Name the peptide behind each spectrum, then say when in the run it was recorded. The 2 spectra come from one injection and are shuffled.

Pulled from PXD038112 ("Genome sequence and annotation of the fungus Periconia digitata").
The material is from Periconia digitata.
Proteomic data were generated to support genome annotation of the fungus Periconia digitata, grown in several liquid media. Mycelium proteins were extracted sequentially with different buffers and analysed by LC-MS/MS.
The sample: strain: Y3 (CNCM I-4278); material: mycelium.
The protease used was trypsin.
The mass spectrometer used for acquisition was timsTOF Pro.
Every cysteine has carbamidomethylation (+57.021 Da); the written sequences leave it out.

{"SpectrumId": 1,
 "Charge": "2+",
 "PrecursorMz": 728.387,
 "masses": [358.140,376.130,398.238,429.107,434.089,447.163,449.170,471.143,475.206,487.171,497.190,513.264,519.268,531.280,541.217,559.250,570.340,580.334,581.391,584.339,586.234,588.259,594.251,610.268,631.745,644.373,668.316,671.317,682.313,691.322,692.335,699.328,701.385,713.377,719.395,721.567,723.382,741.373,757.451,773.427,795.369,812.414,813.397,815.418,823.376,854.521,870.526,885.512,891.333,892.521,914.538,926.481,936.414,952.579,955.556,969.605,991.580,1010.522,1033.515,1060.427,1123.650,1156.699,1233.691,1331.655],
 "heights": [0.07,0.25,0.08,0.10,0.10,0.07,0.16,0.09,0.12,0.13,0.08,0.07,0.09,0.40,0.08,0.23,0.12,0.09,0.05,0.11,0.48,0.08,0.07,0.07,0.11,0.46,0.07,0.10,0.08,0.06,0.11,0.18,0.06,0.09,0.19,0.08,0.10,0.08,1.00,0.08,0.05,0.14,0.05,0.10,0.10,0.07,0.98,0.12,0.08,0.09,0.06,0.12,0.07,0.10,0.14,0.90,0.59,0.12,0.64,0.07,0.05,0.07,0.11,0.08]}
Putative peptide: ADN(deam)GQVILLENLR
Certainty: fairly high, 85%
Other contenders: n/a
Ion assignments: 398.238 internal-GQVI; 487.171 b5; 531.280 y4; 586.234 b6; 644.373 y5; 682.313 b7-NH3; 699.328 b7; 719.395 precursor-H2O 2+; 757.451 y6; 795.369 b8-NH3; 812.414 b8; 870.526 y7; 952.579 y8-NH3; 969.605 y8
RT (min): 34.1

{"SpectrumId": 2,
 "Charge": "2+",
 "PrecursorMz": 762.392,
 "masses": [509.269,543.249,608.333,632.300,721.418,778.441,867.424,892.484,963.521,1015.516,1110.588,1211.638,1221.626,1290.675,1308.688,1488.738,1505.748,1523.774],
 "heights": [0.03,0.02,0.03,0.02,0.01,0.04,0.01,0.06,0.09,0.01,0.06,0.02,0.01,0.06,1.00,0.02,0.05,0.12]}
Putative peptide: SQPTFANGLVGGFTK
Certainty: high, 99%
Other contenders: n/a
Ion assignments: 509.269 y5; 543.249 b5-H2O; 608.333 y6; 632.300 b6; 721.418 y7; 778.441 y8; 892.484 y9; 963.521 y10; 1015.516 b10; 1110.588 y11; 1211.638 y12; 1290.675 y13-H2O; 1308.688 y13; 1523.774 precursor
RT (min): 31.3